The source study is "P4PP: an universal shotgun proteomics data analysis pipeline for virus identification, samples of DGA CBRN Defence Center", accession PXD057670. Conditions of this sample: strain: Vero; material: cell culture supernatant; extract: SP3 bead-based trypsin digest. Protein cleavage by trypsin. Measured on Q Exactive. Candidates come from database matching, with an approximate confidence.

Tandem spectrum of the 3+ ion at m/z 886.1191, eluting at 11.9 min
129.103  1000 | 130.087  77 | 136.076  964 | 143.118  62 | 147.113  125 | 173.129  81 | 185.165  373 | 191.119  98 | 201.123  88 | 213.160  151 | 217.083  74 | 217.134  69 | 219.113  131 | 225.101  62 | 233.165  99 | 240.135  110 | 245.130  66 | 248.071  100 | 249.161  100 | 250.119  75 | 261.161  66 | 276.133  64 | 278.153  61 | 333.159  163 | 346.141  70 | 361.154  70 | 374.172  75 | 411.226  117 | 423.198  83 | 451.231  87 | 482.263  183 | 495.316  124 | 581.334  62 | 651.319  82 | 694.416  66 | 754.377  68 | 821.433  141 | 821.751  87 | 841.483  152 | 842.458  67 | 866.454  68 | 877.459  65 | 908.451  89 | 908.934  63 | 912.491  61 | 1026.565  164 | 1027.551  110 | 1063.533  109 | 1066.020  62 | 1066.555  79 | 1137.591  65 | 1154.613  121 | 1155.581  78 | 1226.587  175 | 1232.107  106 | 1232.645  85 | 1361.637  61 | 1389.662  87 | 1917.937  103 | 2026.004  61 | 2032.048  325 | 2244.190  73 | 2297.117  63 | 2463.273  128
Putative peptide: SCGLFQKLGEYYLQNAFLVAYTK, confident, 99%
Formula: C125H186N28O34S | Calculated mass: 2655.3407 Da | Protein match: Alpha-fetoprotein (AFP, A0A0D9QXN2) | Precursor neutral mass: 2655.335 Da | Residues whose order the peaks leave open: S1-G3, F5-L8, G9-E10, N15-A16, Y21-T22
What each peak is:
- y1, 147.11
- y3, 411.23
- y4, 482.26
- y5, 581.33
- y6, 694.42
- y7, 841.48
- y9, 1026.57
- y10, 1154.61
- b3, 248.07
- b4, 361.15
- b8, 877.46
- b10, 1063.53
- b11, 1226.59
- b12, 1389.66
- b16^2, 908.45
- y1-H2O, 129.10
- y1-NH3, 130.09
- y10-NH3, 1137.59
- y18-NH3^2, 1066.56
- b7-NH3^2, 374.17
- a4, 333.16
- immonium Y, 136.08